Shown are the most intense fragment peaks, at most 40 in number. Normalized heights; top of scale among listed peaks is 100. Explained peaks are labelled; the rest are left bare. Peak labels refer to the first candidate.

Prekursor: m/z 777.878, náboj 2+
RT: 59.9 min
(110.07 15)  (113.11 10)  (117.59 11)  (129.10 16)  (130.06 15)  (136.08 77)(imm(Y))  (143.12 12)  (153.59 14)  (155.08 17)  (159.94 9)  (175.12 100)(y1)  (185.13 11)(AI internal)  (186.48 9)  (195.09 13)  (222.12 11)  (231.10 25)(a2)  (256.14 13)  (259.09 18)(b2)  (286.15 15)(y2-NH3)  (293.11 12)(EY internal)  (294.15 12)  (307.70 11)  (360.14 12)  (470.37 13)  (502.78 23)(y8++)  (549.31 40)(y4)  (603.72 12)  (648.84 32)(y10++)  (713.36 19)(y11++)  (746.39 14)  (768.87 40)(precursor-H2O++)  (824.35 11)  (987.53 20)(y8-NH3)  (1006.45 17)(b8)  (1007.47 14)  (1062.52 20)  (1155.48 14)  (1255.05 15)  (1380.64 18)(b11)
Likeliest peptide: EEYEAIRDFVQR (0.90)
Monoisotopic mass: 1553.7474 Da; Bond coverage: 5 of 11; Taxon: Nitrospira moscoviensis

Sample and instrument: The sample analysed here came from Nitrospira moscoviensis. Sample details: run type: fraction series; strain: M-1; genome: NZ_CP011801.1; material: cells; medium: NOB mineral salts medium with nitrite; setting: membrane bioreactor, steady state; extract: soluble protein fraction, high pH reversed-phase fractionated; fraction: high pH fraction 3. The digesting enzyme was trypsin. The mass spectrometer used for acquisition was Q Exactive.